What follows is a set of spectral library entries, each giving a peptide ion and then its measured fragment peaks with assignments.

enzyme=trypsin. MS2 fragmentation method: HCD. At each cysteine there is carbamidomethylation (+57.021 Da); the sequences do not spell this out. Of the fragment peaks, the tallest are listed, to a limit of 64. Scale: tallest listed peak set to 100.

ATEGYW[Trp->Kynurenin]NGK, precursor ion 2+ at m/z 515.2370
(100.076,16),(101.071,13),(102.055,12) imm. E,(110.072,89),(120.081,8),(127.039,7),(129.102,73) y1-18,(130.086,26) y1-17,
(136.076,45) imm. Y,(143.118,10),(145.097,26) a2,(147.113,43) y1,(155.082,19) b2-18,(155.119,7),(166.061,7),(169.098,16),
(173.092,16) b2,(175.119,22),(185.165,27),(187.144,25),(199.108,7),(203.101,9),(204.135,12) y2,(213.088,8),
(215.140,12),(219.116,61),(223.156,29),(226.155,13),(234.145,7),(237.135,9),(244.166,87),(247.111,39),
(251.150,37),(303.336,8),(318.177,15) y3,(318.699,7),(334.144,12),(347.227,7),(350.218,23),(369.216,8),
(386.219,15),(387.187,12),(409.710,100),(416.252,10),(482.717,9),(490.299,25),(491.228,11) y4-17,(497.244,15),
(508.254,8) y4,(509.246,11),(568.272,31),(672.316,8),(681.357,43),(704.428,24),(715.372,21),(728.337,27) y6,
(779.371,14),(803.368,10),(818.420,32),(828.457,8),(839.365,10) y7-18,(857.381,24) y7,(858.371,7),(866.479,12)
Reliability: very likely, 90%